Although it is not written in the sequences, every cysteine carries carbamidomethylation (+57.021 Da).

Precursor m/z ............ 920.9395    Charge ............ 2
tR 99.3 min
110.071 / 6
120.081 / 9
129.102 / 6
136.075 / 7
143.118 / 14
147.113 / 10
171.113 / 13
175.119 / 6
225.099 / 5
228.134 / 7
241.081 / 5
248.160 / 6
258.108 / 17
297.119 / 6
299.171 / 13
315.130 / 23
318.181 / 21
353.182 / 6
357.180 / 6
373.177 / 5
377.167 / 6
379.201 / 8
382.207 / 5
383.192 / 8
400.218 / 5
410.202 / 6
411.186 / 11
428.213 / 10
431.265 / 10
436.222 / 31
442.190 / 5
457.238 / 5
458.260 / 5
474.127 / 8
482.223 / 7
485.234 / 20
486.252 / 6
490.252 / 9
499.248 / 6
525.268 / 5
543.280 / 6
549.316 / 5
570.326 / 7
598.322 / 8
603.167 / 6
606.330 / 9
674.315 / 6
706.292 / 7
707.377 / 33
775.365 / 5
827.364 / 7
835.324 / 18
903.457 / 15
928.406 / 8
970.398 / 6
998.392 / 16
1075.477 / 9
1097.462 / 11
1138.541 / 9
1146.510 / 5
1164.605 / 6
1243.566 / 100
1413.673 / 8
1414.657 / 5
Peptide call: AVQEGIPAFTCEEYVK
Confidence: firm, 99%
PTMs: only the fixed ones
Elemental formula: C82H125N19O27S
Mass error: -3.7 ppm
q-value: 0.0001
Neutral mass: 1839.864 Da
Explained peaks:
110.071 / 6 "?"
120.081 / 9 "immonium F"
129.102 / 6 "y1-H2O"
136.075 / 7 "immonium Y"
143.118 / 14 "a2"
147.113 / 10 "y1"
171.113 / 13 "b2"
175.119 / 6 "?"
225.099 / 5 "?"
228.134 / 7 "?"
241.081 / 5 "?"
248.160 / 6 "?"
258.108 / 17 "?"
297.119 / 6 "internal-QEG-H2O"
299.171 / 13 "b3"
315.130 / 23 "internal-QEG"
318.181 / 21 "?"
353.182 / 6 "?"
357.180 / 6 "?"
373.177 / 5 "?"
377.167 / 6 "?"
379.201 / 8 "?"
382.207 / 5 "?"
383.192 / 8 "?"
400.218 / 5 "a4"
410.202 / 6 "b4-H2O"
411.186 / 11 "b4-NH3"
428.213 / 10 "b4"
431.265 / 10 "?"
436.222 / 31 "?"
442.190 / 5 "?"
457.238 / 5 "a5"
458.260 / 5 "?"
474.127 / 8 "?"
482.223 / 7 "?"
485.234 / 20 "b5"
486.252 / 6 "?"
490.252 / 9 "?"
499.248 / 6 "?"
525.268 / 5 "?"
543.280 / 6 "?"
549.316 / 5 "?"
570.326 / 7 "a6"
598.322 / 8 "b6"
603.167 / 6 "?"
606.330 / 9 "?"
674.315 / 6 "?"
706.292 / 7 "?"
707.377 / 33 "?"
775.365 / 5 "?"
827.364 / 7 "y6"
835.324 / 18 "?"
903.457 / 15 "?"
928.406 / 8 "y7"
970.398 / 6 "?"
998.392 / 16 "?"
1075.477 / 9 "y8"
1097.462 / 11 "?"
1138.541 / 9 "?"
1146.510 / 5 "y9"
1164.605 / 6 "?"
1243.566 / 100 "y10"
1413.673 / 8 "y12"
1414.657 / 5 "?"

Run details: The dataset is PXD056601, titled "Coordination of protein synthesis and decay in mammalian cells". Sample: Mus musculus. Proteins were cut into peptides with trypsin. For these measurements the instrument was Orbitrap Exploris 480 and fragmentation was done by HCD.